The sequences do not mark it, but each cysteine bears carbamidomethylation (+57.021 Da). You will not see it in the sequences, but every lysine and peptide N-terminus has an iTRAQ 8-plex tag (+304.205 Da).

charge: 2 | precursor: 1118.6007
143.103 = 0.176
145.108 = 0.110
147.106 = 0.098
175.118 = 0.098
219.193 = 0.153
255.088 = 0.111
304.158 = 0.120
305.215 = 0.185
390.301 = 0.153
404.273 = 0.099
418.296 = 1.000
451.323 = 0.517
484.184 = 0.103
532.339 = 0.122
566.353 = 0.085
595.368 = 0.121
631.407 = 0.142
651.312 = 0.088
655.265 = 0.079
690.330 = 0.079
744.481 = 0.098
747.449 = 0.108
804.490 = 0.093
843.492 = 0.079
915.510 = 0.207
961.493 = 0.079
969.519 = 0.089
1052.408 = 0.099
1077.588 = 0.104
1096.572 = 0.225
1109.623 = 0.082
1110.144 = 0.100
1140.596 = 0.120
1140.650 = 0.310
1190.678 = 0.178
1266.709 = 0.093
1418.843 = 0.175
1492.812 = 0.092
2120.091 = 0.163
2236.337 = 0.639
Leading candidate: LPMTWYPQSYVDK
Posterior probability: 99%
Alternatives: none found
Modified residues: only the fixed ones
Molecular formula: C91[13C]14H158N22[15N]2O27S
Precursor mass error: +0.4 ppm
Share of listed intensity explained: 38%
Backbone bonds with an ion: 6 of 12
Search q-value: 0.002
Ions assigned:
y1: 451.323
y2: 566.353
y5: 915.510
b1: 418.296
b4: 747.449
b6: 1096.572
a1: 390.301
p-H2O^2: 1109.623
tag ion: 305.215

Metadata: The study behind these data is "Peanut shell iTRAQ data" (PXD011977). Source organism: Arachis hypogaea. The sample: run type: fraction series; material: shell; extract: high-pH reversed-phase peptide fraction; itraq channels: mixed treatment conditions. Proteins were subjected to digestion with trypsin. Analysis was carried out on TripleTOF 5600.